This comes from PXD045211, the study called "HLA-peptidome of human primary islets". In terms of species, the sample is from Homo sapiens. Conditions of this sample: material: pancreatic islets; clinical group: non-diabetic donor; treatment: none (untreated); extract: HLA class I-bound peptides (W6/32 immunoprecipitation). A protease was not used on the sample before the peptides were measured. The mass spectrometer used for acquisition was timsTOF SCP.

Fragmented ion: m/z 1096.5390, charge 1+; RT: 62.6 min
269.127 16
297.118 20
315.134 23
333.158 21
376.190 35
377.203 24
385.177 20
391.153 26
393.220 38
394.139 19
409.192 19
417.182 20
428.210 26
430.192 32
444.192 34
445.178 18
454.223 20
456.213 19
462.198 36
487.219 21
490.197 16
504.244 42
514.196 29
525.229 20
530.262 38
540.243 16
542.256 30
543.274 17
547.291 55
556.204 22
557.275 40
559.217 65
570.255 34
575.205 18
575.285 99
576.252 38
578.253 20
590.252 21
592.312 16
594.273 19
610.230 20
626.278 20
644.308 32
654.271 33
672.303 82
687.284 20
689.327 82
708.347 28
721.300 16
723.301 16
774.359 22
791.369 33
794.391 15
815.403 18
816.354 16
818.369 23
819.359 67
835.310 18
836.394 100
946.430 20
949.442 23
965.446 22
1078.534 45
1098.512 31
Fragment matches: 949.442: y8; 376.190: b3; 504.244: b4; 575.285: b5; 689.327: b6; 836.394: b7; 965.446: b8; 576.252: y5-17; 487.219: b4-17; 557.275: b5-18; 672.303: b6-17; 818.369: b7-18; 819.359: b7-17; 547.291: a5; 1078.534: parent-18; 315.134: internal-DQA; 333.158: internal-ANF; 428.210: internal-LDQA; 462.198: internal-ANFE
Sequence: FLDQANFEL [almost certain]
Precursor error: +7.3 ppm
Share of listed intensity explained: 45%
Cleavages seen: 7 of 8
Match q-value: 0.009
Species: Homo sapiens
Precursor neutral mass: 1095.532 Da